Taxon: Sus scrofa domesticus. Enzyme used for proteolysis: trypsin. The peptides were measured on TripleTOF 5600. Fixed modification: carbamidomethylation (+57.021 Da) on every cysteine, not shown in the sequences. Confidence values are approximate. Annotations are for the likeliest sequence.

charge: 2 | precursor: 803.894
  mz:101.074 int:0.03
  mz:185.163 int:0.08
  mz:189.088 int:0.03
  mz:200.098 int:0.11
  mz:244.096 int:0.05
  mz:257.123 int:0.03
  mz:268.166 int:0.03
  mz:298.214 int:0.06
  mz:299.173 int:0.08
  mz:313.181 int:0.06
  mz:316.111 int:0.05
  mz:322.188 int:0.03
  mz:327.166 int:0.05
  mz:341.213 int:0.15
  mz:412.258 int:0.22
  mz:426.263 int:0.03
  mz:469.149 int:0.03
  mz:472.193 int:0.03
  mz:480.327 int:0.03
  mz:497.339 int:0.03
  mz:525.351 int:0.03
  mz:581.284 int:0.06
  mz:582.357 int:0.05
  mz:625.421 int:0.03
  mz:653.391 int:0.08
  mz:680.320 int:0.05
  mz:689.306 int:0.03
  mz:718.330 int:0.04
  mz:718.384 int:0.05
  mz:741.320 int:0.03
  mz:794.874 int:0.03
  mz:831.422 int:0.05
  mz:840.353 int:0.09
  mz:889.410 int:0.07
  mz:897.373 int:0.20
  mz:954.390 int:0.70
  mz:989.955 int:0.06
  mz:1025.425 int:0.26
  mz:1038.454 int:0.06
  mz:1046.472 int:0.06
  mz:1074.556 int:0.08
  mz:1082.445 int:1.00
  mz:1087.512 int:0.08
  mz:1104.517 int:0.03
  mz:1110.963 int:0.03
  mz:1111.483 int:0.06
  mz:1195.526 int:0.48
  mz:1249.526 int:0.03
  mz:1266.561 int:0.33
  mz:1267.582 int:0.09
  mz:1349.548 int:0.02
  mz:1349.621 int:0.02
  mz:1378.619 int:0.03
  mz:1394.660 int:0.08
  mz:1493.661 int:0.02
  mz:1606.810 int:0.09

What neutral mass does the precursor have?
By the relation M = (m/z − 1.00728) × 2, M is 1605.773 Da.

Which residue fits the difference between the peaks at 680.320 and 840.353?
The two peaks differ by 160.033; this matches cysteine (C) with carbamidomethylation, residue mass 160.031.

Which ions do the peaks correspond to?
a(2) at 185.163 | int. VQA at 299.173 | y(2) at 322.188 | b(3) at 341.213 | b(4) at 412.258 | b(6) at 582.357 | b(7) at 653.391 | y(5) at 680.320 | y(13)-NH3++ at 689.306 | precursor-H2O++ at 794.874 | y(6) at 840.353 | y(7) at 897.373 | y(8) at 954.390 | y(9) at 1025.425 | y(10) at 1082.445 | b(11) at 1087.512 | y(11) at 1195.526 | y(12)-NH3 at 1249.526 | y(12) at 1266.561 | b(13)-H2O at 1267.582

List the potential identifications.
* LVQALGAGGCCPTFR | firm, 99%

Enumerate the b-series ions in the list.
b3, b4, b6, b7 and b11.

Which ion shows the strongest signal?
m/z 1082.445 represents y(10), namely the last 10 residues (GAGGCCPTFR), charge 1+.